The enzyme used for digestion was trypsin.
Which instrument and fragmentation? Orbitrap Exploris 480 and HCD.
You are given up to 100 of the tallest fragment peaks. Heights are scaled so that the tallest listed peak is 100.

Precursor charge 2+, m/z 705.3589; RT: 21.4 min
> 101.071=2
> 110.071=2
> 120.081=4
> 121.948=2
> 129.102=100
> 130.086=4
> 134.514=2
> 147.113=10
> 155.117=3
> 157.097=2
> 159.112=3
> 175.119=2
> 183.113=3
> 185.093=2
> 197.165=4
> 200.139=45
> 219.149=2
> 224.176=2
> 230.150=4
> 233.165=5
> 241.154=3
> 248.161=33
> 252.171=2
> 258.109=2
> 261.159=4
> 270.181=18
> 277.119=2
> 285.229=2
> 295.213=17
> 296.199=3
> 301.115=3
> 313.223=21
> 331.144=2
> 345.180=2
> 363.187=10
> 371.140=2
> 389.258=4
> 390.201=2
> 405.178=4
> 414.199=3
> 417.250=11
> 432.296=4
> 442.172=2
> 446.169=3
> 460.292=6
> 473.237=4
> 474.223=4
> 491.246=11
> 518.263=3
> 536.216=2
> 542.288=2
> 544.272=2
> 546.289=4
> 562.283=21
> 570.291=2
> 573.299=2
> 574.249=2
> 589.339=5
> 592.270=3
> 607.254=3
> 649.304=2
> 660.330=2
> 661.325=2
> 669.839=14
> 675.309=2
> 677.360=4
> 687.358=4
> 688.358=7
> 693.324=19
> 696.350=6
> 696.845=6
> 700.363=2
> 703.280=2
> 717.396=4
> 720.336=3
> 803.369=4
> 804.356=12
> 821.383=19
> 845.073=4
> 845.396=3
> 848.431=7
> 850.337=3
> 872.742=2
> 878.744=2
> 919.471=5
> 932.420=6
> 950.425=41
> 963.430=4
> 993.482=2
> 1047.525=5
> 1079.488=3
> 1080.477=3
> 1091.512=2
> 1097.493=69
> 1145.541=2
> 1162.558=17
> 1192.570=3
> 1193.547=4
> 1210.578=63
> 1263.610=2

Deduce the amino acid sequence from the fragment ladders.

Precursor m/z 705.3589, charge 2+, neutral mass 1408.703 Da.

y series | from C-terminus | start H2O + H+ (19.018):
y1 147.113: +128.095 = K
y2 248.161: +101.048 = T
y3 363.187: +115.026 = D
y4 491.246: +128.059 = Q
y5 562.283: +71.037 = A
y6 693.324: +131.041 = M
y7 821.383: +128.059 = Q
y8 950.425: +129.042 = E
y9 1097.493: +147.068 = F
y10 1210.578: +113.085 = L/I
Beyond the last y ion, up to the whole peptide (MH+): 199.13 = a mass that would fit A + K

Start at 1.007 (a proton) and follow the b series from the N-terminus:
b2 200.139: +199.132 = a mass that would fit A + K
b3 313.223: +113.084 = L/I
b4 460.292: +147.069 = F
b5 589.339: +129.047 = E
b6 717.396: +128.057 = Q
b7 848.431: +131.035 = M
b8 919.471: +71.040 = A
b9 1047.525: +128.054 = Q
b10 1162.558: +115.033 = D
b11 1263.610: +101.052 = T
The gap from the last b ion to the whole peptide (MH+, less water) is 128.09, which corresponds to K

What the steps support is {199.132}LFEQMAQDTK; they leave the rest open. Any L could be I.

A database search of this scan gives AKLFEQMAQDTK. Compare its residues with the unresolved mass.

199.132 = AK (calculated 199.132)
Peptide mass: 1408.702 Da (calculated).

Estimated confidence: 0.99
Identified fragments: y1 +K at 147.113 | y2 +T at 248.161 | y3 +D at 363.187 | y4 +Q at 491.246 | y5 +A at 562.283 | y6 +M at 693.324 | y7 +Q at 821.383 | y8 +E at 950.425 | y9 +F at 1097.493 | y10 +L at 1210.578 | y11++ +K at 669.839 | b2 +AK at 200.139 | b3 +L at 313.223 | b4 +F at 460.292 | b5 +E at 589.339 | b6 +Q at 717.396 | b7 +M at 848.431 | b8 +A at 919.471 | b9 +Q at 1047.525 | b10 +D at 1162.558 | b11 +T at 1263.610 | y1-H2O at 129.102 | y1-NH3 at 130.086 | y2-H2O at 230.150 | y3-H2O at 345.180 | y4-H2O at 473.237 | y4-NH3 at 474.223 | y5-H2O at 544.272 | y6-H2O at 675.309 | y7-H2O at 803.369 | y7-NH3 at 804.356 | y8-H2O at 932.420 | y9-H2O at 1079.488 | y10-H2O at 1192.570 | y10-NH3 at 1193.547 | y11-NH3++ at 661.325 | b2-NH3 at 183.113 | b3-H2O at 295.213 | b3-NH3 at 296.199 | b6-NH3 at 700.363 | a3 at 285.229 | a4 at 432.296 | parent-H2O++ at 696.350 | parent-NH3++ at 696.845 | internal LF-CO at 233.165 | internal EQ at 258.109 | internal LF at 261.159 | internal FE at 277.119 | internal QMA at 331.144 | internal KLF at 389.258 | internal LFE at 390.201 | internal FEQ at 405.178 | internal MAQD at 446.169 | internal LFEQ at 518.263 | internal FEQM at 536.216 | imm. Q at 101.071 | imm. F at 120.081